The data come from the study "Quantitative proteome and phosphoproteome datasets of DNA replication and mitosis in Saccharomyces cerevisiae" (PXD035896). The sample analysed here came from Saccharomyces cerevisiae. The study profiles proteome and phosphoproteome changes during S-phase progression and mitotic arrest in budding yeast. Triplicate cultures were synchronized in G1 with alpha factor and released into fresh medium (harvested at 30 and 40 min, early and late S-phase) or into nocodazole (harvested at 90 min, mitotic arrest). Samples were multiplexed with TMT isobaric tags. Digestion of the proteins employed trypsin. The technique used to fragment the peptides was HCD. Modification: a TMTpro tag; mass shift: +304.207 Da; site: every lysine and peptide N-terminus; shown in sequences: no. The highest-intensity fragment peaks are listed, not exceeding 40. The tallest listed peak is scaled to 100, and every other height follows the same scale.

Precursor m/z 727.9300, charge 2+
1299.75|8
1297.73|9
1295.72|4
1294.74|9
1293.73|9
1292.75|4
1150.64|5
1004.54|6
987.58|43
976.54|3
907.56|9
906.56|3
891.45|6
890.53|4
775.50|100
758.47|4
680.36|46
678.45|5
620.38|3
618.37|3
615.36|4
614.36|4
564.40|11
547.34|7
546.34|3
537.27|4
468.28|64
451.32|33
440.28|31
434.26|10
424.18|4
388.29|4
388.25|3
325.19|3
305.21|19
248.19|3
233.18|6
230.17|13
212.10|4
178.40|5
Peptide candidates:
#1 YPDPNIK	firm
Modified residues: only the fixed ones | Chemical formula: C55[13C]14H109N11[15N]4O18 | Precursor mass error: +1.9 ppm | Share of listed intensity explained: 76% | Bonds covered: 6 of 6 | Protein match: Small ribosomal subunit protein eS4B (RPS4B, P0CX36) | Neutral mass: 1453.845 Da | Stretches of unproven order: none
Annotated peaks:
212.10 internal-PN
305.21 tag ion
325.19 internal-PNI
388.25 y4^2
424.18 internal-PDPN
440.28 a1
451.32 y1
468.28 b1
537.27 internal-PDPNI
564.40 y2
678.45 y3
680.36 b3
758.47 y4-17
775.50 y4
890.53 y5
891.45 b5
976.54 a6
987.58 y6
1004.54 b6